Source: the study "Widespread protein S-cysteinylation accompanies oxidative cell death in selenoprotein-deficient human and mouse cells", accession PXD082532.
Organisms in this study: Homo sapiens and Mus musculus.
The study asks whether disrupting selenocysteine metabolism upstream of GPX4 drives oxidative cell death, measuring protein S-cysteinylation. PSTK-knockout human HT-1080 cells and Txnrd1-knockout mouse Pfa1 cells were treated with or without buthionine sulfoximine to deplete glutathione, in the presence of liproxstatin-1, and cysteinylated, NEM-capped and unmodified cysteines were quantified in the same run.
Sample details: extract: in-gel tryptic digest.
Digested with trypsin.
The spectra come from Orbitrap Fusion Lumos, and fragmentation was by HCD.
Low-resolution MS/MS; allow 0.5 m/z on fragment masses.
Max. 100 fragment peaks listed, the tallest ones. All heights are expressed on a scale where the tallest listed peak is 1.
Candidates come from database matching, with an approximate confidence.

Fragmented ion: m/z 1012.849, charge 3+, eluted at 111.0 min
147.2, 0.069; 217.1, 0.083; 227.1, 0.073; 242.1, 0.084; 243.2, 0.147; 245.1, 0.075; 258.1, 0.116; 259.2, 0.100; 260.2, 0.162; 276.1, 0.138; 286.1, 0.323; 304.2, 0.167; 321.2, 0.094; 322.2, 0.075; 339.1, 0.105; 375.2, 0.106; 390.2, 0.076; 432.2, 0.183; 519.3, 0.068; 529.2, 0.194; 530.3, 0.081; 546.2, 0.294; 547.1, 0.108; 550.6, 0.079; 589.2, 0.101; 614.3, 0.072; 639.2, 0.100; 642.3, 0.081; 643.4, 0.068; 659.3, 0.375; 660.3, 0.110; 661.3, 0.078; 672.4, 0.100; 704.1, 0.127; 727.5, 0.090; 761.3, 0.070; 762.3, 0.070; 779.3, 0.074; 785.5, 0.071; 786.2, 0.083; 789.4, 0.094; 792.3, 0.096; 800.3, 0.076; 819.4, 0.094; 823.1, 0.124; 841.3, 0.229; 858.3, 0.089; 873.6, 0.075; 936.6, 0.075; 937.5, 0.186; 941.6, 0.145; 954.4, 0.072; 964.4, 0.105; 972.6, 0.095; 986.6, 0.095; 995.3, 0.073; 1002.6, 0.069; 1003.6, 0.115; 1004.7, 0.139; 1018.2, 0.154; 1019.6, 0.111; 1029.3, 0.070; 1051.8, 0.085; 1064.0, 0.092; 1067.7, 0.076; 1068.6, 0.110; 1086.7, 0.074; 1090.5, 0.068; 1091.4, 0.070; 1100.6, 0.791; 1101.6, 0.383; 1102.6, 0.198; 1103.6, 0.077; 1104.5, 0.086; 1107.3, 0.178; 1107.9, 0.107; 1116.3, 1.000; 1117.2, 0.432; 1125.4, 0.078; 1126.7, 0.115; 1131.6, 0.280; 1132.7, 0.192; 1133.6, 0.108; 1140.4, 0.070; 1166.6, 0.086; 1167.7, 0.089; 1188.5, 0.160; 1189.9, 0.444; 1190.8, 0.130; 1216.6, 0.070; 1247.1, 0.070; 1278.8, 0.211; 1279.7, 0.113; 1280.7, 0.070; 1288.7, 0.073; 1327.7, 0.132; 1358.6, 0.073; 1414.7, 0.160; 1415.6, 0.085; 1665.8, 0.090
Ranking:
#1 (ac)-NFQNIFPPSATLHLSNIPPSVSEEDLK | 85%
Formula: C137H210N34O44
Share of listed intensity explained: 45%
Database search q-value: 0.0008
Species: Homo sapiens
Interpreted peaks:
- y1, 147.2
- y2-H2O, 242.1
- y2-NH3, 243.2
- y2, 260.2
- a2, 276.1
- b2-H2O, 286.1
- b2, 304.2
- y3, 375.2
- b3, 432.2
- b4-NH3, 529.2
- b4-NH3+i, 530.3
- b4, 546.2
- b4+i, 547.1
- b5-NH3, 642.3
- b5, 659.3
- b5+i, 660.3
- b6-NH3, 789.4
- y7, 819.4
- y9, 1003.6
- y20²⁺, 1067.7
- y10, 1100.6
- y10+i, 1101.6
- y21-H2O²⁺, 1107.3
- y21²⁺, 1116.3
- y22²⁺, 1189.9
- y12, 1327.7
- y13, 1414.7
- y13+i, 1415.6